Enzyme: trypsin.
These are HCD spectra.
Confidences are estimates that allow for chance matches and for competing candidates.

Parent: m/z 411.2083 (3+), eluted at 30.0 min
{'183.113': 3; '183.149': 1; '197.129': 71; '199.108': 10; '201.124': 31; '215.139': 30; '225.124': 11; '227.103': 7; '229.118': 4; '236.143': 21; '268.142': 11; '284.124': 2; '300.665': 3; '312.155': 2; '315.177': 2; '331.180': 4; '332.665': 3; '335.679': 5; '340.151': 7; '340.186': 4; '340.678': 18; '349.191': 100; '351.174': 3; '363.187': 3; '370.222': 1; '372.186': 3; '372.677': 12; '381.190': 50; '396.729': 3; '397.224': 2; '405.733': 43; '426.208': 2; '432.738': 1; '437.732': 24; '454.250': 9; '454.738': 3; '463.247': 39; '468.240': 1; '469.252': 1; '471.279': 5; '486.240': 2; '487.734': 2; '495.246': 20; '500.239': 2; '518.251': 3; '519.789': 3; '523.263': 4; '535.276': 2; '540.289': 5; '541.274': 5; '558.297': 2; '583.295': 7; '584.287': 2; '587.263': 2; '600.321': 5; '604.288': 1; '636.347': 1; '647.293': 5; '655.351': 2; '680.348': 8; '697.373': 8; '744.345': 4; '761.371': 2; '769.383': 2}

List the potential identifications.
EIDLPEGM[Oxidation]RR (prob. 0.99)

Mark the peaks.
349.191 [y6-CH4SO^2]; 381.190 [y6^2]; 405.733 [y7-CH4SO^2]; 463.247 [y8-CH4SO^2]; 215.139 [a2]; 437.732 [y7^2]; 236.143 [y4-CH4SO^2]; 495.246 [y8^2]; 372.677 [y6-NH3^2]; 225.124 [b2-H2O]; 268.142 [y4^2]; 697.373 [y6-CH4SO]; 340.151 [b3-H2O]; 471.279 [y4-CH4SO]; 600.321 [y5-CH4SO]; 647.293 [y5-NH3]; 340.186 [LPE internal]; 744.345 [y6-NH3]; 518.251 [y4-NH3]; 332.665 [y5^2]; 300.665 [y5-CH4SO^2]; 372.186 [y6-H2O^2]; 486.240 [y8-H2O^2]; 587.263 [PEGM[Oxidation]R internal]; 535.276 [y4]; 761.371 [y6]; 284.124 [PEG internal]

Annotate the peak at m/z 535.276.
The ion observed at m/z 535.276 is y4. It represents the last 4 residues (GMRR), charge 1+.

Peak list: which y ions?
y4, y5, y6, y7 and y8.

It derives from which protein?
Protein QmcA (CT0796, Q8KE93), residues 161 to 170.

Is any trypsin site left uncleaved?
1, namely after R9.